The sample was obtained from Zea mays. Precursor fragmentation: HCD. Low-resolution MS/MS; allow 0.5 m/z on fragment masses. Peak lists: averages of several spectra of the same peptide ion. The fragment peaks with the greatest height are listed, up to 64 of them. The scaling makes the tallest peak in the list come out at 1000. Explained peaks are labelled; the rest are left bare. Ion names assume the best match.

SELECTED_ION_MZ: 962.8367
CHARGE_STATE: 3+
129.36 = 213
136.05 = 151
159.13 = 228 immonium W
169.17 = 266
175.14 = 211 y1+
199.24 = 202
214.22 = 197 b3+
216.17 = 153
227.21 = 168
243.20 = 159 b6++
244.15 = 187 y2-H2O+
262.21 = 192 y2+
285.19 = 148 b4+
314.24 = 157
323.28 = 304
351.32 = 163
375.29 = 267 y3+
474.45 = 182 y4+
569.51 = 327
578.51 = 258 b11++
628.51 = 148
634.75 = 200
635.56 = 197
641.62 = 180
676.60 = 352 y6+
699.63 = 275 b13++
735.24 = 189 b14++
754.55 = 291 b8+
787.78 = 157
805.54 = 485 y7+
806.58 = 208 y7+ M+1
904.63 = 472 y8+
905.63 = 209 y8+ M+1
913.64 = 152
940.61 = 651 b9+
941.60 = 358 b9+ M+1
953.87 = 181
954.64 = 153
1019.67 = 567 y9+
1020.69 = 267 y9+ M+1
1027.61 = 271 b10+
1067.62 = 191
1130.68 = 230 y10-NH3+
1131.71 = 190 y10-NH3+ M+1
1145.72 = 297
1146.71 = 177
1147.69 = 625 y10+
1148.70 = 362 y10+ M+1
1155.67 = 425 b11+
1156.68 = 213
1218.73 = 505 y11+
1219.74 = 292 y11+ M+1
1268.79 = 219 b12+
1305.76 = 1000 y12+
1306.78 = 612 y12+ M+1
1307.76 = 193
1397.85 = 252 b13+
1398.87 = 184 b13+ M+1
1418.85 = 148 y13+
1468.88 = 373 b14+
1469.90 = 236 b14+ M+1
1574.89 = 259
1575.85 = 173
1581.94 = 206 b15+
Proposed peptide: AAAAAERLWSQLEAISAQDVETTVLSR (prob. 0.99)
Calculated mass: 2885.4883 Da
Share of listed intensity explained: 72%
Order taken from the database: A5-E6, R7-L8